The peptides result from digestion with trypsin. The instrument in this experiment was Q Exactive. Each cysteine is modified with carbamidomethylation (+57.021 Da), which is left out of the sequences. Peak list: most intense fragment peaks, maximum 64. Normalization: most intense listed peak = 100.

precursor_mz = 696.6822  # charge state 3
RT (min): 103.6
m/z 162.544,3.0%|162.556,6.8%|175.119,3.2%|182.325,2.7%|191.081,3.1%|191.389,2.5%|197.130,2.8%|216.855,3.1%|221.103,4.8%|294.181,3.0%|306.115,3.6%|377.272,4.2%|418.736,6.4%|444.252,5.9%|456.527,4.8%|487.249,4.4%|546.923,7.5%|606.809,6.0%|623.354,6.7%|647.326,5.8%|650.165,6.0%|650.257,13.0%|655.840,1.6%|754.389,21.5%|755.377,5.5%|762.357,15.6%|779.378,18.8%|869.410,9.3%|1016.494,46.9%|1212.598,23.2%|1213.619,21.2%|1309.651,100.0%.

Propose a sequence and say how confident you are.
1) DAHGGKVNPPVFDMTAYLR (99%)

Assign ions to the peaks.
175.119: y1
191.081: b4^2+
197.130: int PV
294.181: int PPV
306.115: b3-H2O
487.249: b10^2+
606.809: y10^2+
623.354: y5
647.326: b7-H2O
754.389: y6
762.357: b8-NH3
779.378: b8
869.410: y7
1016.494: y8
1212.598: y10
1309.651: y11

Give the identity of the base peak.
The identity of the m/z 1309.651 peak is y11: the last 11 residues (PPVFDMTAYLR), charge 1+.

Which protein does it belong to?
Profilin (LOC113065774, A0A6P6M903, Carassius auratus), residues 119 to 137.